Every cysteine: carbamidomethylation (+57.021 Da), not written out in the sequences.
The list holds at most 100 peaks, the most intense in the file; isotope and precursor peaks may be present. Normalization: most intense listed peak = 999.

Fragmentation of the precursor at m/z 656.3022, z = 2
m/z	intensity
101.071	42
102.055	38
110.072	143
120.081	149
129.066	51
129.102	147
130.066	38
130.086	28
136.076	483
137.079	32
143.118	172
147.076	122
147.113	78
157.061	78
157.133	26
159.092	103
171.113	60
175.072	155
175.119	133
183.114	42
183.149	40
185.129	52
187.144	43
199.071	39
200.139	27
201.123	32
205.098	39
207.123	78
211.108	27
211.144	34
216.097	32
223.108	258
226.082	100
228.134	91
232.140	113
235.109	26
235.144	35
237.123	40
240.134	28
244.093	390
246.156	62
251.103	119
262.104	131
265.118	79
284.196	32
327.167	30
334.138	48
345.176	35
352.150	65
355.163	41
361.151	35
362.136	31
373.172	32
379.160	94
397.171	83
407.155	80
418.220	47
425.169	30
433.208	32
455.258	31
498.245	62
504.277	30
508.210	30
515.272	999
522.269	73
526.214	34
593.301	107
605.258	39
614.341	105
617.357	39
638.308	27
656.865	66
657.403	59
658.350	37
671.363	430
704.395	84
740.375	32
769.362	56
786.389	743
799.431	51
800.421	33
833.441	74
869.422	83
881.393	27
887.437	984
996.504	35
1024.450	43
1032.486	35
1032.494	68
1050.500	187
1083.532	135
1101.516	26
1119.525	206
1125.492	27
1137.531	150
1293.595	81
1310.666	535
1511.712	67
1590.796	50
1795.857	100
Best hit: SSSYTN[Deamidated]GVPWGR
Conf.: near certain
Not ruled out: none
Molecular formula: C57H82N16O20
Calculated mass: 1310.5891 Da
Error: +0.5 ppm
Matched intensity: 62%
Bond coverage: 10 of 11
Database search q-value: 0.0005
Stretches of unproven order: none
Peak assignments: Imm-Y = 136.076, Imm-Y isotope = 137.079, a(2) = 147.076, b(2)-H2O = 157.061, Imm-W = 159.092, b(2) = 175.072, y(1) = 175.119, internal SY-CO = 223.108, y(2) = 232.140, internal YT-CO = 237.123, b(3)-H2O = 244.093, internal SY = 251.103, b(3) = 262.104, internal YT = 265.118, internal SYT-H2O = 334.138, internal SYT = 352.150, internal TN[Deamidated]GV = 373.172, a(4) = 397.171, b(4)-H2O = 407.155, y(3) = 418.220, b(4) = 425.169, y(4)-NH3 = 498.245, y(4) = 515.272, b(5) = 526.214, y(5) = 614.341, y(6) = 671.363, y(7)-NH3 = 769.362, y(7) = 786.389, y(8)-H2O = 869.422, y(8) = 887.437, y(9)-H2O = 1032.494, y(9) = 1050.500, y(10)-H2O = 1119.525, y(10) = 1137.531

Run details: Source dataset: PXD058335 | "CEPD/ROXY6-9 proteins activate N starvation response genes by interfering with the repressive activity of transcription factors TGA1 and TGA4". Organism of origin: Arabidopsis thaliana. The sample: strain: Col-0; material: root; treatment: biotin 150 µM, 1 h; extract: streptavidin pull-down of biotinylated proteins. Digestion was done with trypsin. Measurements were performed with Q Exactive HF as the instrument. Where isotope peaks gave a fragment's charge, it was converted to its singly charged m/z.